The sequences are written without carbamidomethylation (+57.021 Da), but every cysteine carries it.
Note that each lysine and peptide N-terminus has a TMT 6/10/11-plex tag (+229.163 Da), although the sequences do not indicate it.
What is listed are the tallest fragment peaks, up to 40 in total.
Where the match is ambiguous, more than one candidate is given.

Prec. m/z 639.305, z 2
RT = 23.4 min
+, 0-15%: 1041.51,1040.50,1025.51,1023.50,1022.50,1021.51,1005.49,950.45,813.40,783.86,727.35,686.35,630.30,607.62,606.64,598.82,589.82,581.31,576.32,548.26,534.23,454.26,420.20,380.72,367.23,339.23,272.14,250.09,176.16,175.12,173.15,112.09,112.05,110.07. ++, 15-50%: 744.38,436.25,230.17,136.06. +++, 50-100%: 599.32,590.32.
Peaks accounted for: 175.12 (y1 +R), 420.20 (y3 +MN), 548.26 (y4 +Q), 744.38 (y6 +PV), 367.23 (b1 +H), 534.23 (b2 +S[+79.9663]), 272.14 (y2-NH3), 727.35 (y6-NH3), 813.40 (y7-H3PO4), 436.25 (b2-H3PO4), 380.72 (b5-H3PO4++), 339.23 (a1), 590.32 (parent-H3PO4++), 630.30 (parent-H2O++), 110.07 (imm. H), 112.09 (imm. R-NH3), 230.17 (whole tag)
Proposed peptide: HS[+79.9663]PVQMNR - very high
Modified residues: phosphorylation on S2
Chemical formula: C47[13C]4H86N16[15N]O17PS
Monoisotopic mass: 1276.5950 Da
Intensity explained: 57%
Bond coverage: 5 of 7
Source protein: F-BAR domain only protein 2 (Fcho2, Q3UQN2)
Organism: Mus musculus
Precursor neutral mass: 1276.595 Da

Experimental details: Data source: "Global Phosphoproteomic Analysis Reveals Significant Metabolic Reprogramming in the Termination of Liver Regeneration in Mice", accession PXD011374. This one is from Mus musculus. The study maps protein phosphorylation in mouse liver at day 5 after partial hepatectomy, the termination phase of liver regeneration. It compares this with control liver. Samples were TMT-labelled and pooled, fractionated by high-pH reverse-phase chromatography, and phosphopeptides were enriched before LC-MS/MS. The sample: material: liver; extract: phosphopeptides (IMAC enrichment). The protein sample was treated with trypsin for digestion. The measurements used Q Exactive Plus as the mass spectrometer and HCD for fragmentation.